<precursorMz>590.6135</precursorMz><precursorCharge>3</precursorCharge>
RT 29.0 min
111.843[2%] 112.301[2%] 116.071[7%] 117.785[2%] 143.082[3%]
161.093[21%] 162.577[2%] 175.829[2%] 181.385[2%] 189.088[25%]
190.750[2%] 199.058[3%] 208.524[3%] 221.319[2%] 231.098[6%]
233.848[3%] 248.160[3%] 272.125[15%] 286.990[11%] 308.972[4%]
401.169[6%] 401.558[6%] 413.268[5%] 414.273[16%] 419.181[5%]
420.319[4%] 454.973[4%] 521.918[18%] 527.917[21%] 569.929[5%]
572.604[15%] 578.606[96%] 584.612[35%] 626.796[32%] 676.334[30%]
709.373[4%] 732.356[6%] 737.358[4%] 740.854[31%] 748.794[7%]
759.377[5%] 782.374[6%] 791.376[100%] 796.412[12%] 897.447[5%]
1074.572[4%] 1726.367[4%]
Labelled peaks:
y2: 248.160
y7: 709.373
y8: 796.412
y9: 897.447
y12(2+): 626.796
y13(2+): 676.334
y14(2+): 740.854
y15(2+): 791.376
y15(3+): 527.917
b2: 189.088
b4: 419.181
y2-NH3(2+): 116.071
y15-CH4SO(2+): 759.377
y15-H2O(2+): 782.374
b3-H2O: 272.125
b4-H2O: 401.169
a2: 161.093
precursor-H2O(3+): 584.612
internal-TE: 231.098
Peptide call: STTEVAM[+15.9949]HTSTSSSVTK (very strong)
Mods: oxidation on M7; Precursor mass error: +2.1 ppm; Share of listed intensity explained: 61%

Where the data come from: Source organism: Homo sapiens. Peptide fragmentation: HCD.